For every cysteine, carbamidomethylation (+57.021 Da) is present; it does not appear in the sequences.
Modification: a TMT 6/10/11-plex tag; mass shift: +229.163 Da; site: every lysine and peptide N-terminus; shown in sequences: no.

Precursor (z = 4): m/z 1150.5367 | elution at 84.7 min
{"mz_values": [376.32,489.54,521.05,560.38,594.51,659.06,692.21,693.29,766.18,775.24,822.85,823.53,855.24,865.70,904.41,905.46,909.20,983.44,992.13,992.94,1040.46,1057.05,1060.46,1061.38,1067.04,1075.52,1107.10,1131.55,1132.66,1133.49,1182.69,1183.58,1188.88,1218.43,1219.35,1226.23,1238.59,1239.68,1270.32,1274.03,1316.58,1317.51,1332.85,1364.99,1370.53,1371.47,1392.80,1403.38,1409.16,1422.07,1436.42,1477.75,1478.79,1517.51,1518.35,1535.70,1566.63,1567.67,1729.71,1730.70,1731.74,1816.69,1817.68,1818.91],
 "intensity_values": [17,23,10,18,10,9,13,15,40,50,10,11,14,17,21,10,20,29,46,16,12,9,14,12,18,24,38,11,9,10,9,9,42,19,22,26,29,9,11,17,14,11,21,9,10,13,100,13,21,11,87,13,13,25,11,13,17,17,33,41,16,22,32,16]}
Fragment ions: 376.32 is y1; 489.54 is y2; 560.38 is y3; 692.21 is b4; 766.18 is y13++; 775.24 is y5; 822.85 is y14++; 855.24 is b5; 904.41 is y6; 905.46 is y6 isotope; 983.44 is b6; 992.13 is y18++; 1040.46 is b7; 1060.46 is y8; 1061.38 is y8 isotope; 1075.52 is y19++; 1131.55 is y9; 1132.66 is y9 isotope; 1218.43 is y22++; 1316.58 is b9; 1317.51 is b9 isotope; 1422.07 is b23++; 1517.51 is y27++; 1566.63 is b11; 1567.67 is b11 isotope; 1729.71 is b12; 1816.69 is b13
Possible identities: {"DSPYYQGFESYYSPSYAQSS(ph)PGALNPSSQAGVESQALK": 0.70, "DSPYYQGFESYYSPS(ph)YAQSSPGALNPSSQAGVESQALK": 0.10, "DSPYYQGFESYYSPSYAQS(ph)SPGALNPSSQAGVESQALK": 0.10, "DSPYYQGFESYYS(ph)PSYAQSSPGALNPSSQAGVESQALK": 0.05}
The fragments leave the site open.
Protein match: Zinc finger protein 609 (ZNF609, O15014) | Position in protein: 888-925 | Protein's organism: Homo sapiens | Observed mass: 4598.118 Da

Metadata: Sample: Homo sapiens. enzyme=trypsin. Spectra from Orbitrap Fusion Lumos, fragmentation method CID. Fragment m/z values are accurate only to about 0.5.